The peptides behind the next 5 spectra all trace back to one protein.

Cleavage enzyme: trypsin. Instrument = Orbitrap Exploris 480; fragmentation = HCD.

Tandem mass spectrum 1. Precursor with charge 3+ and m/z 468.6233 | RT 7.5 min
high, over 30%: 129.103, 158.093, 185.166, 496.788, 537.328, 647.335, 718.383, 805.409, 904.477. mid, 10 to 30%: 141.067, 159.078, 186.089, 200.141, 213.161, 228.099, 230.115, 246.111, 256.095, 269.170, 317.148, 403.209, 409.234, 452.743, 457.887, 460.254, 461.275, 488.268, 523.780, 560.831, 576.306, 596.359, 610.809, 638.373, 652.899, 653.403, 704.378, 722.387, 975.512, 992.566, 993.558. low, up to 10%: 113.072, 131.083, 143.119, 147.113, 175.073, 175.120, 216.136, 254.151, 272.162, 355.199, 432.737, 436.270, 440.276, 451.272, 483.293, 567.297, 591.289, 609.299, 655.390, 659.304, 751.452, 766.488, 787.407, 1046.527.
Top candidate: VLAKPGSITPHRK
P(correct): 99%
Close rivals: none in contention
Identified fragments: {"y(1)-18": 129.103, "y(9)^2+": 496.788, "y(4)": 537.328, "a(2)": 185.166, "y(9)": 992.566, "y(5)": 638.373, "b(7)": 653.403, "y(11)^2+": 596.359, "b(2)": 213.161, "y(9)-17^2+": 488.268, "y(12)^2+": 652.899, "y(10)^2+": 560.831, "y(4)^2+": 269.170, "b(8)": 766.488, "y(3)": 440.276, "internal PGSI": 355.199, "y(1)": 147.113, "y(6)": 751.452}

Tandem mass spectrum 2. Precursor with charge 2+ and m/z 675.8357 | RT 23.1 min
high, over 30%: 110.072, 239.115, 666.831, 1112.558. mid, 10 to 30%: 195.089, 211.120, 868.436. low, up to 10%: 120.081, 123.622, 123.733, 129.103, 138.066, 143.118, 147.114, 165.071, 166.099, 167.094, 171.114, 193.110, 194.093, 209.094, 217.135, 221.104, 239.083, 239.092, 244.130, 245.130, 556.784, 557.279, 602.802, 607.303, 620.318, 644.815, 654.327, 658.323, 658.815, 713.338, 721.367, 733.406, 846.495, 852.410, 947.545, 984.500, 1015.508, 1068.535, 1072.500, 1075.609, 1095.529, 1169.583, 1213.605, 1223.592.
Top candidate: HTPFFTGYRPQ
P(correct): 99%
Close rivals: none in contention
Identified fragments: {"y(9)": 1112.558, "b(2)": 239.115, "p-18^2+": 666.831, "immonium H": 110.072, "y(7)": 868.436, "a(2)": 211.120, "y(6)": 721.367, "y(8)": 1015.508, "y(10)": 1213.605, "y(5)": 620.318, "internal PF": 245.130, "y(2)": 244.130, "y(9)^2+": 556.784, "internal PF-28": 217.135, "y(9)-17": 1095.529, "y(10)^2+": 607.303, "immonium F": 120.081, "b(2)-18": 221.104, "b(6)-18": 713.338, "b(10)^2+": 602.802}

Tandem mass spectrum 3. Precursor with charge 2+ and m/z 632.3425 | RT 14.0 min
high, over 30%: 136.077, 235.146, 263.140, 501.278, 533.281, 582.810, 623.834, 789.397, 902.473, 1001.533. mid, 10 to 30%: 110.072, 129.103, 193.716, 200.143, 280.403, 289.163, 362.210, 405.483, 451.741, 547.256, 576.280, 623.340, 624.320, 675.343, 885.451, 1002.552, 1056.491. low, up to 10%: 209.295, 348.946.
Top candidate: VYVLNKEEGGR
P(correct): 99%
Close rivals: none in contention
Identified fragments: {"b(2)": 263.140, "y(7)": 789.397, "y(8)": 902.473, "y(9)": 1001.533, "a(2)": 235.146, "y(10)^2+": 582.810, "y(9)^2+": 501.278, "p-17^2+": 623.834, "immonium Y": 136.077, "b(3)": 362.210, "p-18^2+": 623.340, "y(8)^2+": 451.741, "y(6)": 675.343, "y(5)": 547.256, "y(3)": 289.163, "y(8)-17": 885.451}

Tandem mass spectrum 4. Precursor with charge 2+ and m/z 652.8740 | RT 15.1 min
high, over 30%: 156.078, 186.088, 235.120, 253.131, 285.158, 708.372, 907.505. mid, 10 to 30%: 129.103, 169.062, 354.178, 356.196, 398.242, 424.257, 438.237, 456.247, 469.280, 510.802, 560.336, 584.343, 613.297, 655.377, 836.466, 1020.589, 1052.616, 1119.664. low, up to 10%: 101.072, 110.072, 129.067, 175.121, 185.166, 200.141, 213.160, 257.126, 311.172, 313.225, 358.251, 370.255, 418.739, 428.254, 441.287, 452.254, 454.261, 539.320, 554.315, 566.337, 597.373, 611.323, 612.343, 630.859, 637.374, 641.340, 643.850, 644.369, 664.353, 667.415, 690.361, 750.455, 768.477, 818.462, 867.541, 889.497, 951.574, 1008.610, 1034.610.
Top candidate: GQVLAKPGSITPH
P(correct): 99%
Close rivals: none in contention
Identified fragments: {"y(2)": 253.131, "y(7)": 708.372, "b(2)": 186.088, "b(3)": 285.158, "y(9)": 907.505, "y(2)-18": 235.120, "y(1)": 156.078, "y(10)": 1020.589, "b(11)": 1052.616, "y(8)": 836.466, "b(5)": 469.280, "b(4)": 398.242, "y(11)": 1119.664, "b(2)-17": 169.062, "y(10)^2+": 510.802, "y(3)": 354.178, "internal PGSIT": 456.247, "y(11)^2+": 560.336, "immonium H": 110.072, "a(5)": 441.287, "internal AK": 200.141, "b(11)-18": 1034.610, "b(5)-17": 452.254, "b(10)": 951.574, "y(7)-18": 690.361, "y(8)-18": 818.462, "internal VL": 213.160, "internal LAK": 313.225, "y(8)^2+": 418.739, "b(12)-18^2+": 566.337, "b(6)": 597.373, "y(9)^2+": 454.261, "internal VL-28": 185.166, "y(6)": 611.323, "immonium Q": 101.072, "y(9)-18": 889.497}

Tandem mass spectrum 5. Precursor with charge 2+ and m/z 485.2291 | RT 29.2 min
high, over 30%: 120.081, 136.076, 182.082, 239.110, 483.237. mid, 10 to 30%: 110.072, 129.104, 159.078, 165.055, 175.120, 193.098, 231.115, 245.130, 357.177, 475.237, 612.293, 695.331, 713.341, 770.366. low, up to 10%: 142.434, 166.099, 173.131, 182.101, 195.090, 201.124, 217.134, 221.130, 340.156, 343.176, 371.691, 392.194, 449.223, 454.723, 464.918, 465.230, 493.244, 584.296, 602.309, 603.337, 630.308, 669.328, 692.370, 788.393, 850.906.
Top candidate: HTPFFTGY
P(correct): 95%
Close rivals: none in contention
Identified fragments: {"y(1)": 182.082, "immonium F": 120.081, "immonium Y": 136.076, "b(4)": 483.237, "b(5)-18": 612.293, "internal PF": 245.130, "b(6)-18^2+": 357.177, "immonium H": 110.072, "b(6)-18": 713.341, "b(7)-18": 770.366, "internal TG": 159.078, "y(3)": 340.156, "internal TPFF": 493.244, "a(5)": 602.309, "b(4)-18": 465.230, "b(5)": 630.308, "internal PF-28": 217.134}

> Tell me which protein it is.
Elongation factor Tu (tuf, A0A4P6HN18, Solidesulfovibrio carbinolicus).

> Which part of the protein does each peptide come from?
GQVLAKPGSITPH (293-305), VLAKPGSITPHRK (295-307), VYVLNKEEGGR (312-322), HTPFFTGY (323-330), HTPFFTGYRPQ (323-333).

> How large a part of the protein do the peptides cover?
Coverage by residue: 37 of 397 (9%).